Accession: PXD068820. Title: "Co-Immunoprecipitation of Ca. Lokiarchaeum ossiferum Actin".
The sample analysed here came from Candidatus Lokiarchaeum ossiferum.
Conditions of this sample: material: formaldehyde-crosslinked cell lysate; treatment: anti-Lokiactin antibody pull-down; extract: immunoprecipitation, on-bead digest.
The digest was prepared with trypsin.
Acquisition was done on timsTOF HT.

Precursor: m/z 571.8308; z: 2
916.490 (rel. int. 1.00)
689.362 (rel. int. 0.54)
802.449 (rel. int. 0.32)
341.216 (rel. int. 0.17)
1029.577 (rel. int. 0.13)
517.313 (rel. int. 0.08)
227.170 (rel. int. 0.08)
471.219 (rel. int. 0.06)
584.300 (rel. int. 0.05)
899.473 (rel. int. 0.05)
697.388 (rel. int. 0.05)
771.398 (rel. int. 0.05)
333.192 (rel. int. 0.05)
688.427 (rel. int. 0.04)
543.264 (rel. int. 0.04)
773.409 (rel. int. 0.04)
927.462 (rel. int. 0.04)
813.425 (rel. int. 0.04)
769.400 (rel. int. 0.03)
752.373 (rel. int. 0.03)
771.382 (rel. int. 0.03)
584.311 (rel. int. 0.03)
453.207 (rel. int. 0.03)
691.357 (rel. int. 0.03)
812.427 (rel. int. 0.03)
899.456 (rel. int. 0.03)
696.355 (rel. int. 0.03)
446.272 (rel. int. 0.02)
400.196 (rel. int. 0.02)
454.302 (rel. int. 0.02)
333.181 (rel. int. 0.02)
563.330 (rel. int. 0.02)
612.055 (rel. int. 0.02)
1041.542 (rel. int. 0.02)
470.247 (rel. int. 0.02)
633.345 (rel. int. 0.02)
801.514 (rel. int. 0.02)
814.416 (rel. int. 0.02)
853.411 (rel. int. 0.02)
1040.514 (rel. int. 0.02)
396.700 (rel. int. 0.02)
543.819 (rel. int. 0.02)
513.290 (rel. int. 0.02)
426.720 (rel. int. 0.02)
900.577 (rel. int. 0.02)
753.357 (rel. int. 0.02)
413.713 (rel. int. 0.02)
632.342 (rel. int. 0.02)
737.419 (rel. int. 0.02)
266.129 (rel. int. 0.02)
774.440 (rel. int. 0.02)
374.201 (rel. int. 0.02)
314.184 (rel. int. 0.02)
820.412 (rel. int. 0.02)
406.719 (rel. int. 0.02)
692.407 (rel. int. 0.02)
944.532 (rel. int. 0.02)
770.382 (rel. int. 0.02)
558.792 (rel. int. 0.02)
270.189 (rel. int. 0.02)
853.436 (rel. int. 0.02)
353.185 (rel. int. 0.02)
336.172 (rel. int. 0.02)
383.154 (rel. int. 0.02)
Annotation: 333.192 y2 +WK; 446.272 y3 +I; 517.313 y4 +A; 632.342 y5 +D; 689.362 y6 +G; 802.449 y7 +I; 916.490 y8 +N; 1029.577 y9 +I; 341.216 b3 +IIN; 454.302 b4 +I; 697.388 b7 +GDA; 899.456 y8-NH3
Top candidate: IINIGDAIWK [very strong]
Precursor error: -2.2 ppm
Share of listed intensity explained: 64%
Cleavages seen: 8 of 9
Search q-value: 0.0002
Organism: Candidatus Lokiarchaeum
Measured neutral mass: 1141.647 Da
Stretches of unproven order: W9-K10